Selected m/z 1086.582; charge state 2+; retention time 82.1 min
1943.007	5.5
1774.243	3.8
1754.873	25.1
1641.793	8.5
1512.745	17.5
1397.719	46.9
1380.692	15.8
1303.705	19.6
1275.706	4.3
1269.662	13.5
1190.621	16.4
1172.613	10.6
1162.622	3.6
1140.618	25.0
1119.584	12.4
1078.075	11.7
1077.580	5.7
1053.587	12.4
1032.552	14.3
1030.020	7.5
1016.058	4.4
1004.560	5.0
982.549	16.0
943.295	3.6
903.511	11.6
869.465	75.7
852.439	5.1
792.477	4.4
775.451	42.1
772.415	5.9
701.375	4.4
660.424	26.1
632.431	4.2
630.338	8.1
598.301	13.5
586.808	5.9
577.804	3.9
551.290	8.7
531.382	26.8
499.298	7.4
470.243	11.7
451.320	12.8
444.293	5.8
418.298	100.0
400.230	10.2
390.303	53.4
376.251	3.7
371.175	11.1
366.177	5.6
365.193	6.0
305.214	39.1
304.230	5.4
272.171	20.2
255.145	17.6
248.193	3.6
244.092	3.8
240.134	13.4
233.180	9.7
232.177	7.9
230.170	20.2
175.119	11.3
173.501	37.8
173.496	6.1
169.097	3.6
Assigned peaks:
  169.10 int. PA
  175.12 y1
  240.13 int. PAA
  244.09 int. DQ
  255.15 y2-NH3
  272.17 y2
  305.21 cleaved tag
  371.18 int. PAAM
  390.30 a1
  400.23 y3
  418.30 b1
  470.24 int. PAAMV
  499.30 y4
  531.38 b2
  598.30 int. PAAMVQ
  630.34 y5
  632.43 a3
  660.42 b3
  701.38 y6
  772.42 y7
  775.45 b4
  852.44 y8-NH3
  869.47 y8
  903.51 b5
  982.55 y9
  1004.56 a6
  1032.55 b6
  1053.59 y10
  1077.58 prec-H2O++
  1078.08 prec-NH3++
  1119.58 b7
  1140.62 y11
  1162.62 a8
  1172.61 b8-H2O
  1190.62 b8
  1269.66 y12
  1275.71 a9
  1303.71 b9
  1380.69 y13-NH3
  1397.72 y13
  1512.75 y14
  1641.79 y15
  1754.87 y16
Ranked matches:
1. (tmtpro)-ILEDQESALPAAMVQPR: 99%
Mods: a TMTpro tag on the N-terminus | Chemical formula: C88[13C]7H159N23[15N]2O30S | Monoisotopic mass: 2171.1581 Da | Explained intensity: 82% | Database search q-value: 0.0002 | Observed mass: 2171.149 Da

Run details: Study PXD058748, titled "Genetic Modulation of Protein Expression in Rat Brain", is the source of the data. This sample is of Rattus norvegicus origin. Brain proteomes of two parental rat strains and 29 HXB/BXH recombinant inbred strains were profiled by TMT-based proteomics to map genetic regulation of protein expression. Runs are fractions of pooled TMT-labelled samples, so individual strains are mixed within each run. Experimental condition: material: whole brain. Cleavage enzyme: trypsin. Mass spectrometer: Orbitrap Fusion. Fragmentation method: HCD.